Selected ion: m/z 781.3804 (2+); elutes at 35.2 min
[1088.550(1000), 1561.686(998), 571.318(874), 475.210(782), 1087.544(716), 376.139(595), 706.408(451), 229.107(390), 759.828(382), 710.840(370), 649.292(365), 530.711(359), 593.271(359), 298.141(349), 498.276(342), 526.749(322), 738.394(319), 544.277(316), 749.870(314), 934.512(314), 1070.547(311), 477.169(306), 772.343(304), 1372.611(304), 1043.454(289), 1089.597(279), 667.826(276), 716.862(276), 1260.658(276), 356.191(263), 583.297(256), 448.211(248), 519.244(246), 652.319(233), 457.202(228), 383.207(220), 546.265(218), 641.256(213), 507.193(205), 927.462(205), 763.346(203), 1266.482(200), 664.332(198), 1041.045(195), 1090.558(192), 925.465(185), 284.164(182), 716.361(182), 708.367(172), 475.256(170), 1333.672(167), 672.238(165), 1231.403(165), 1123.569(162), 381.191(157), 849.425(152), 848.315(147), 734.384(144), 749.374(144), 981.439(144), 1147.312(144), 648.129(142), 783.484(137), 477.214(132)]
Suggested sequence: MPM[Oxidation]VPQQYPAEVR
Confidence: low
Competing matches: M[Oxidation]PMVPQQYPAEVR - very low
Same sequence; the site is what is uncertain.
Source protein: Uncharacterized protein (CHLRE_01g007850v5, A8JCW1) | Residues: 102-114 | Protein's organism: Chlamydomonas reinhardtii
Fragment annotation (top candidate):
- y5, 571.318
- b4, 475.210
- y9, 1087.544
- b3, 376.139
- internal-PAE, 298.141
- y9 2+, 544.277
- y9-NH3, 1070.547
- b4-H2O, 457.202
- y6-H2O, 716.361
- y11, 1333.672
- y6, 734.384

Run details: The sample analysed here came from Chlamydomonas reinhardtii. The sample: material: purified mitochondria; extract: immunoprecipitation eluate. The protease here was trypsin. Measurements were performed with Q Exactive as the instrument.